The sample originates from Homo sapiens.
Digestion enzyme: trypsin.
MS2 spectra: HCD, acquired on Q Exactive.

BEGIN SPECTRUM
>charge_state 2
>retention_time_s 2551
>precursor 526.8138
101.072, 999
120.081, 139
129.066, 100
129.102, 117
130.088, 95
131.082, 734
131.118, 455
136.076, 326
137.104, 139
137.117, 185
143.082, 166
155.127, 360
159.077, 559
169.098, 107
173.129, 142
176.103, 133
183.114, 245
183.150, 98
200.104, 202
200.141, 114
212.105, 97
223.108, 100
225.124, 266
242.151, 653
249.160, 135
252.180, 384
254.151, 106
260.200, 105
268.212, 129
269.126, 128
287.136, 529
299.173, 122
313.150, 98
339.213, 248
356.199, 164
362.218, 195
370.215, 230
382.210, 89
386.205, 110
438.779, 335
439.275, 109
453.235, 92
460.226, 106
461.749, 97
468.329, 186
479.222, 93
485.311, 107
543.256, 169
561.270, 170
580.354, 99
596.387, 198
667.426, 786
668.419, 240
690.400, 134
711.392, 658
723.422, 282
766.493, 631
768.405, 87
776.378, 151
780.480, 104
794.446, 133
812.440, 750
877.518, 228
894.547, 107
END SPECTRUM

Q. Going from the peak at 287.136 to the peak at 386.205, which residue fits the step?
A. Subtraction gives 99.069, which matches the residue mass of valine (V) (99.068).

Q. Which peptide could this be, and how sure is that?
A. SAQVAQSLLK[Label:13C(6)15N(2)], probability 99%

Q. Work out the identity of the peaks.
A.
- 101.072: imm Q
- 667.426: y6
- 131.082: a2
- 766.493: y7
- 159.077: b2
- 287.136: b3
- 155.127: y1
- 438.779: y8-H2O(2+)
- 596.387: y5
- 468.329: y4
- 137.117: y1-H2O
- 268.212: y2
- 269.126: b3-H2O
- 299.173: internal-AQV
- 386.205: b4
- 894.547: y8